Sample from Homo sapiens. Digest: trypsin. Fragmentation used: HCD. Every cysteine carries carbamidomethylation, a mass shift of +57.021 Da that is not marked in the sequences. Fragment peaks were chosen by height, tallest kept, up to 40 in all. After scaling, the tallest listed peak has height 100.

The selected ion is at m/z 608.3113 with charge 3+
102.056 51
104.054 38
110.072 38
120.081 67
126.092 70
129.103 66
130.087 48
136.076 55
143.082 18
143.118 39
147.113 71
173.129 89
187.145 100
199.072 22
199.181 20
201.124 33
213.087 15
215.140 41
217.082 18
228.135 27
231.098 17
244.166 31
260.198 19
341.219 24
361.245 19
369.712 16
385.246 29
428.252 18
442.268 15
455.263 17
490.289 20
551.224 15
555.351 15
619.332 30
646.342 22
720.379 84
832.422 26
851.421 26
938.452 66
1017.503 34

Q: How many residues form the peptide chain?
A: It has 16 residues.

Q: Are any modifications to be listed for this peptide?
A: Yes, the peptide bears acetylation on the N-terminus.

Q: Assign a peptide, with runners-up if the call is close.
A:
1. [+42.0106]-TLKGLNSESMTEETLK (0.98)

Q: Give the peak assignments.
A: 102.056 -> imm E | 104.054 -> imm M | 129.103 -> y1-H2O | 130.087 -> y1-NH3 | 147.113 -> y1 | 260.198 -> y2 | 361.245 -> y3 | 369.712 -> b7-H2O++ | 385.246 -> b3 | 442.268 -> b4 | 490.289 -> y4 | 555.351 -> b5 | 619.332 -> y5 | 720.379 -> y6 | 851.421 -> y7 | 938.452 -> y8

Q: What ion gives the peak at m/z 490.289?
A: It is y4 at m/z 490.289: the last 4 residues (ETLK), charge 1+.

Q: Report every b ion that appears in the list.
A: b3, b4 and b5.